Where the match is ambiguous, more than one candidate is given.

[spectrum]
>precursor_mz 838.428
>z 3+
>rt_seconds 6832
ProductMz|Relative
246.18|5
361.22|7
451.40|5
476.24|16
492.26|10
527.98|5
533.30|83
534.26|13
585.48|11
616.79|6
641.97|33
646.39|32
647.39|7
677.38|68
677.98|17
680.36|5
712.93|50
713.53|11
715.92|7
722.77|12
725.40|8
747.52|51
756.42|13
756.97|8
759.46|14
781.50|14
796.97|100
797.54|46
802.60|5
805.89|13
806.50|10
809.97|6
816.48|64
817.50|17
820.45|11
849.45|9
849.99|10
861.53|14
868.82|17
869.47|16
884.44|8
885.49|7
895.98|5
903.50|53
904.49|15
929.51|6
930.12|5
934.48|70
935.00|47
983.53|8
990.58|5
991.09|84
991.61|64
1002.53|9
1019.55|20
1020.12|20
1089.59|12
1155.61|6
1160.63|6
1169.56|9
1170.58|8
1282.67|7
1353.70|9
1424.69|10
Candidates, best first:
1. (+304.21)-SYDDVVADLAASVSGLLGDDAR (confidence 99%)
Modifications: a TMTpro tag on the N-terminus
Elemental formula: C101[13C]7H174N26[15N]2O40
Monoisotopic mass: 2512.2618 Da
Bond coverage: 16 of 21
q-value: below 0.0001
Source protein: Aldehyde dehydrogenase, PaaZ (KY5_4116c, A0A291QCD0)
Residues: 369-390
Neutral mass: 2512.262 Da
Assignments: 246.18 -> y2, 361.22 -> y3, 476.24 -> y4, 492.26 -> b6²⁺, 527.98 -> b7²⁺, 533.30 -> y5, 534.26 -> y5 13C, 585.48 -> b8²⁺, 641.97 -> b9²⁺, 646.39 -> y6, 647.39 -> y6 13C, 677.38 -> b10²⁺, 712.93 -> b11²⁺, 747.52 -> b12-H2O²⁺, 756.42 -> b12²⁺, 759.46 -> y7, 796.97 -> b13-H2O²⁺, 805.89 -> b13²⁺, 816.48 -> y8, 817.50 -> y8 13C, 849.45 -> b14²⁺, 884.44 -> b5, 903.50 -> y9, 904.49 -> y9 13C, 934.48 -> b16²⁺, 983.53 -> b6, 991.09 -> b17²⁺, 1002.53 -> y10, 1019.55 -> b18²⁺, 1089.59 -> y11, 1160.63 -> y12, 1169.56 -> b8, 1282.67 -> b9, 1353.70 -> b10, 1424.69 -> b11

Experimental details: Source species: Streptomyces formicae. Experimental condition: material: whole-cell biomass; medium: SFM agar; time: 5 days growth. Digested with trypsin. The fragmentation method was CID, and the measurements were made on Orbitrap Eclipse. Fragment tolerance: 0.5 m/z.